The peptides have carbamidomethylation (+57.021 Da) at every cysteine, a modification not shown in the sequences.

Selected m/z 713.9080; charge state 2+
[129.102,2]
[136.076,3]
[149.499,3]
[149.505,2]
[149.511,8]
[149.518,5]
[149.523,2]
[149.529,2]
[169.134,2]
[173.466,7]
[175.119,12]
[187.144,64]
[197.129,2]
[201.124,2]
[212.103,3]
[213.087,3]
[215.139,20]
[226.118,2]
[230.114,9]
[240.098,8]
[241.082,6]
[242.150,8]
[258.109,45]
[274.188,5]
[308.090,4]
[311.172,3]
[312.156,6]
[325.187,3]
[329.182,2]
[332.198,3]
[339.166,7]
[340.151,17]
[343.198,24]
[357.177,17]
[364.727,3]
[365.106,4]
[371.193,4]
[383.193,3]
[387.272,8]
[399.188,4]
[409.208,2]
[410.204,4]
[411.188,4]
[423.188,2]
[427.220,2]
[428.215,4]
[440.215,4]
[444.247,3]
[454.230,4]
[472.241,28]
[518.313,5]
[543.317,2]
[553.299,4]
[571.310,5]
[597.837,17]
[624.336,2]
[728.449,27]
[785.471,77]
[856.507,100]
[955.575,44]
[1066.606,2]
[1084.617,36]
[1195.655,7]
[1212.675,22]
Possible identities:
  TIQEVAGPLMLVR - 0.99
Mods: none | Precursor error: +0.1 ppm | Backbone bonds with an ion: 10 of 12 | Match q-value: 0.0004
Fragment ions:
- y1, 175.119
- y2, 274.188
- y3, 387.272
- y4, 518.313
- y6, 728.449
- y6^2+, 364.727
- y7, 785.471
- y8, 856.507
- y9, 955.575
- y10, 1084.617
- y11, 1212.675
- b2, 215.139
- b3, 343.198
- b4, 472.241
- b5, 571.310
- y10-H2O, 1066.606
- y11-NH3, 1195.655
- y11-H2O^2+, 597.837
- b2-H2O, 197.129
- b3-H2O, 325.187
- b4-H2O, 454.230
- b5-H2O, 553.299
- b6-H2O, 624.336
- a2, 187.144
- a4, 444.247
- a5, 543.317
- internal AGP, 226.118
- internal QE-CO, 230.114
- internal QE-H2O, 240.098
- internal IQ, 242.150
- internal QE, 258.109
- internal QEV-H2O, 339.166
- internal QEV, 357.177
- internal IQE, 371.193
- internal QEVA, 428.215

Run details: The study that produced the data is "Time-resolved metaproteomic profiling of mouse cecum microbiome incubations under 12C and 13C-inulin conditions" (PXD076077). Peptides were generated by digestion with trypsin. How were the spectra acquired? On Orbitrap Fusion, using HCD.